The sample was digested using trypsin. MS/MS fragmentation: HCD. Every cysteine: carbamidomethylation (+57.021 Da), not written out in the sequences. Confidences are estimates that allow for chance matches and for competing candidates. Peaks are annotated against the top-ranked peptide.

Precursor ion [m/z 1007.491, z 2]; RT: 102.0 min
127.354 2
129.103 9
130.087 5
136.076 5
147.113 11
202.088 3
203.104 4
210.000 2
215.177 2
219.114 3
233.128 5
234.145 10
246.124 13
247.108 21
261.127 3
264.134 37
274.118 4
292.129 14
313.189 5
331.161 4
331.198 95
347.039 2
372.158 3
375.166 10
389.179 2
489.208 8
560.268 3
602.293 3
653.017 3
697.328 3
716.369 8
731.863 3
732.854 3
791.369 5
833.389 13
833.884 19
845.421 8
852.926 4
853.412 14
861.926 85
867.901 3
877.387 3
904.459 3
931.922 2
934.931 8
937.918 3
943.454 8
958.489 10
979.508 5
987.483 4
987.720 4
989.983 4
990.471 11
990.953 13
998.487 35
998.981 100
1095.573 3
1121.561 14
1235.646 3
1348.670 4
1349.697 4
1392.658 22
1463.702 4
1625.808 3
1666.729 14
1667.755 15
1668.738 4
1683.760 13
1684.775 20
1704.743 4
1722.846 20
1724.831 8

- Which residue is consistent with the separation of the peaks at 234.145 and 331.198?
  Peak-to-peak difference 97.053; matches proline (P), residue mass 97.053.

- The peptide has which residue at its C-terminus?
  K, that is, lysine.

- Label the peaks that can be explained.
  147.113: y1 +K, 234.145: y2 +S, 331.198: y3 +P, 560.268: y6 +GGD, 716.369: y7 +R, 958.489: y9 +LE, 1121.561: y10 +Y, 731.863: y13^2+ +NNL, 1625.808: y14 +Y, 1722.846: y15 +P, 861.926: y15^2+, 943.454: y16^2+ +Y, 292.129: b2 +QY, 389.179: b3 +P, 129.103: y1-H2O, 130.087: y1-NH3, 313.189: y3-H2O, 852.926: y15-H2O^2+, 853.412: y15-NH3^2+, 274.118: b2-H2O, 372.158: b3-NH3, 833.389: b14-H2O^2+, 833.884: b14-NH3^2+, 264.134: a2, 998.487: prec-H2O^2+, 998.981: prec-NH3^2+, 375.166: int(PYN), 489.208: int(PYNN), 602.293: int(PYNNL), 136.076: imm. Y

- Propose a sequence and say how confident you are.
  1) QYPYNNLYLERGGDPSK [high]